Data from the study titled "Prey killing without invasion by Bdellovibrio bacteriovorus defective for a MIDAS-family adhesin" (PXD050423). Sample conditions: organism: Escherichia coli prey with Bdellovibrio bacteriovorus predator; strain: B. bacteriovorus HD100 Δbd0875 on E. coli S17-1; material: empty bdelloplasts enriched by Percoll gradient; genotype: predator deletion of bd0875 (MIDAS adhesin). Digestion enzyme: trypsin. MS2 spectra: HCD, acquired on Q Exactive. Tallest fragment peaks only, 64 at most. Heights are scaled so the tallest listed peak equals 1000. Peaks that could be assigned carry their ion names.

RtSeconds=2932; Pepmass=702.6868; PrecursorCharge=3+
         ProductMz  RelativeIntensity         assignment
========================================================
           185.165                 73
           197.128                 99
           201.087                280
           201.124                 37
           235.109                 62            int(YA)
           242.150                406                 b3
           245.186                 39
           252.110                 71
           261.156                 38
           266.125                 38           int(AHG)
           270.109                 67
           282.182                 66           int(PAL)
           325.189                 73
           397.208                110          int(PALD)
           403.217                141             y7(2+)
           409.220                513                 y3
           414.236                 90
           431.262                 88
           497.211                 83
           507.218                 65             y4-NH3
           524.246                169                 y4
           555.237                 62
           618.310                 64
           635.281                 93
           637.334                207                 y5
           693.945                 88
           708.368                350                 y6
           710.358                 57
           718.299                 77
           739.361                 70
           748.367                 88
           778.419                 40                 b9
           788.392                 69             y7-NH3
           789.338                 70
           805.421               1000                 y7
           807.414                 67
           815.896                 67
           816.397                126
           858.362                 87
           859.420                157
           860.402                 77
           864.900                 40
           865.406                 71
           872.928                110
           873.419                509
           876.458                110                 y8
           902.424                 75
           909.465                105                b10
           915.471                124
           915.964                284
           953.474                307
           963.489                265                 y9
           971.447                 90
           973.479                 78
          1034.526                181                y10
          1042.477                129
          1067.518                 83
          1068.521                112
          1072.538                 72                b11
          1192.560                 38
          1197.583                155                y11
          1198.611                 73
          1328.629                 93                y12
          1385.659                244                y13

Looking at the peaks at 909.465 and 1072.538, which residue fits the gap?
Delta = 163.073; match: tyrosine (Y) (residue mass 163.063).

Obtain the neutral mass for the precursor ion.
Subtract 1.00728 from the m/z and multiply the result by 3: 2105.039 Da.

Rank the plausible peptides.
AVAIGTAHGMYASAPALDFSR
P(correct): 99%

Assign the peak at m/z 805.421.
m/z 805.421, ion y7, the last 7 residues (PALDFSR), charge 1+.